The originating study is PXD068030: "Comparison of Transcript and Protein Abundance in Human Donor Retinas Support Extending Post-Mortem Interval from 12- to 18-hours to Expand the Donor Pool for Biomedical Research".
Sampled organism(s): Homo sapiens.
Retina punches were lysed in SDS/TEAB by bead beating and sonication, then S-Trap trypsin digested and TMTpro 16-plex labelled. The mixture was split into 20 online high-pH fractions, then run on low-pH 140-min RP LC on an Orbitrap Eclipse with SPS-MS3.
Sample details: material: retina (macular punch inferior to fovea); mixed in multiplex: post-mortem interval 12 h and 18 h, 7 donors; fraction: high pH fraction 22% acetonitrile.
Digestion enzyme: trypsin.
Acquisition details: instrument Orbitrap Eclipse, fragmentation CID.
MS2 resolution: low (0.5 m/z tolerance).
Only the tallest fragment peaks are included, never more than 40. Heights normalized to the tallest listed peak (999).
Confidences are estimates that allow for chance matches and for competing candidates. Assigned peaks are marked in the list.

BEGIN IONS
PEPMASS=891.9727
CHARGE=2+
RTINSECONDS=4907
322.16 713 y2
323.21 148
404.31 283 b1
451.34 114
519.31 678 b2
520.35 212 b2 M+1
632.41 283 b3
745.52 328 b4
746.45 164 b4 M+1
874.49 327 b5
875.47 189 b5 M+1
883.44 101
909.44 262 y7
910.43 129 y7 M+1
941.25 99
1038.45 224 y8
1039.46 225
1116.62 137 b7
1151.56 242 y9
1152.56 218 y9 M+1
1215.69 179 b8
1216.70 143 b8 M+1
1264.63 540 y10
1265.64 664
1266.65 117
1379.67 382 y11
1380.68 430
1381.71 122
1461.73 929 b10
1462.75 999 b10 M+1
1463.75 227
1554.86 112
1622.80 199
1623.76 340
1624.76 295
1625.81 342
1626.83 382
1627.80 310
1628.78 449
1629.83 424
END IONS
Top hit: [TMTpro]-VDIIENQVMDFR 99%
Modified residues: a TMTpro tag on the N-terminus
Chemical formula: C72[13C]7H128N18[15N]2O24S
Monoisotopic mass: 1781.9307 Da
Share of listed intensity explained: 60%
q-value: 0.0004
Protein match: Glutathione S-transferase Mu 3 (GSTM3, P21266)
Species: Homo sapiens
Observed mass: 1781.931 Da